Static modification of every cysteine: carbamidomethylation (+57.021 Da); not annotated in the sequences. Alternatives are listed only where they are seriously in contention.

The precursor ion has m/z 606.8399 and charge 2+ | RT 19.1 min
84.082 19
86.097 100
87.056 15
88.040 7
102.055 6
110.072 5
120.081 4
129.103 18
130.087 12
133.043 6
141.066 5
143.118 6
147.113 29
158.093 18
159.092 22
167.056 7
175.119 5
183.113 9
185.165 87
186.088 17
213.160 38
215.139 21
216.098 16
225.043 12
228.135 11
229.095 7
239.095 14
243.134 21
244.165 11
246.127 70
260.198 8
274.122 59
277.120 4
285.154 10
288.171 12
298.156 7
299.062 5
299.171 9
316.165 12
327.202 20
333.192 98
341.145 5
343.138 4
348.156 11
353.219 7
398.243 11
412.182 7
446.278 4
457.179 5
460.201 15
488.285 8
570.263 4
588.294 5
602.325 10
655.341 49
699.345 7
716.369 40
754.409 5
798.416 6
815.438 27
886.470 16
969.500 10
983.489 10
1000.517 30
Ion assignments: 147.113: y1 +K, 260.198: y2 +L, 488.285: y4 +NN, 602.325: y5 +N, 716.369: y6 +N, 815.438: y7 +V, 886.470: y8 +A, 1000.517: y9 +N, 213.160: b2 +VL, 327.202: b3 +N, 398.243: b4 +A, 129.103: y1-H2O, 130.087: y1-NH3, 699.345: y6-NH3, 798.416: y7-NH3, 983.489: y9-NH3, 185.165: a2, 285.154: internal-NAV, 299.171: internal-LNA, 343.138: internal-NNN, 457.179: internal-NNNN, 84.082: immonium K-NH3, 86.097: immonium L/I, 87.056: immonium N
Sequence: VLNAVNNNNLK (firm, 99%)
Precursor error: +2.5 ppm
Explained intensity: 46%
Backbone bonds with an ion: 8 of 10
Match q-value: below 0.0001
Neutral mass: 1211.665 Da

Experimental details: The digest was prepared with trypsin. Ion dissociation was performed by HCD.